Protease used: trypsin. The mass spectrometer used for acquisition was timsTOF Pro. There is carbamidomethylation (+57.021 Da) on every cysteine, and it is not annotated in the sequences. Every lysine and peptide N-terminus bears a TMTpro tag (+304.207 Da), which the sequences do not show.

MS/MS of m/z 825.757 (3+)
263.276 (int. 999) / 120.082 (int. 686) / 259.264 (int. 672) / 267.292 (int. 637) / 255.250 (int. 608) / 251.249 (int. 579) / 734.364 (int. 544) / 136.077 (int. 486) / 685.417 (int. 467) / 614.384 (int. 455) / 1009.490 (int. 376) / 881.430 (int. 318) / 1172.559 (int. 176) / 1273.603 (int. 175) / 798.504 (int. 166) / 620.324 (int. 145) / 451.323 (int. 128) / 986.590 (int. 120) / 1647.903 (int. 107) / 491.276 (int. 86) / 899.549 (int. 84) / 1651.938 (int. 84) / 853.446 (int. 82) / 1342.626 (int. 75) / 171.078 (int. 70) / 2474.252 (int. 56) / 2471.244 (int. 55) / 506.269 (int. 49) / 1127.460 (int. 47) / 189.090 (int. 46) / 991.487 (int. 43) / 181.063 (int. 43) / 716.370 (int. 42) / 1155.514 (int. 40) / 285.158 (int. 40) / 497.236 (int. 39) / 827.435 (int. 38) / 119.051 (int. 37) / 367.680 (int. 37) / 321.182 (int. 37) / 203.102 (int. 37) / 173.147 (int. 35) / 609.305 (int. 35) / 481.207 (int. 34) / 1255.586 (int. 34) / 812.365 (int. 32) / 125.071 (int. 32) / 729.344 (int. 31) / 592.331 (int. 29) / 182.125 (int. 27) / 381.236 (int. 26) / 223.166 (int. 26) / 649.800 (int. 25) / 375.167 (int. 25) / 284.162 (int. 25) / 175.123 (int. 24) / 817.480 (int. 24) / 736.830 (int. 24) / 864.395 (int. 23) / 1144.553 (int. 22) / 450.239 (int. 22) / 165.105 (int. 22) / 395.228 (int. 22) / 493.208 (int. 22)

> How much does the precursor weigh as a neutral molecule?
It is 2474.249 Da, since (m/z − 1.00728) × 3 gives that value.

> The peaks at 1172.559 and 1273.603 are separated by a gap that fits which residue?
The spacing comes out at 101.044. That corresponds to threonine (T), residue mass 101.048.

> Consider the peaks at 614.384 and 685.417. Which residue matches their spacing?
A gap of 71.033 fits alanine (A), residue mass 71.037.

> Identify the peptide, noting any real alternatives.
DAENFQYTSESTLAYK, probability 99%

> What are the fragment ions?
* 120.082 = immonium F
* 734.364 = b4
* 136.077 = immonium Y
* 685.417 = y3
* 614.384 = y2
* 1009.490 = b6
* 881.430 = b5
* 1172.559 = b7
* 1273.603 = b8
* 798.504 = y4
* 620.324 = b3
* 451.323 = y1
* 986.590 = y6
* 491.276 = b2
* 899.549 = y5
* 1342.626 = b9-H2O
* 991.487 = b6-H2O
* 1155.514 = b7-NH3
* 1255.586 = b8-H2O
* 592.331 = a3
* 864.395 = b5-NH3
* 1144.553 = a7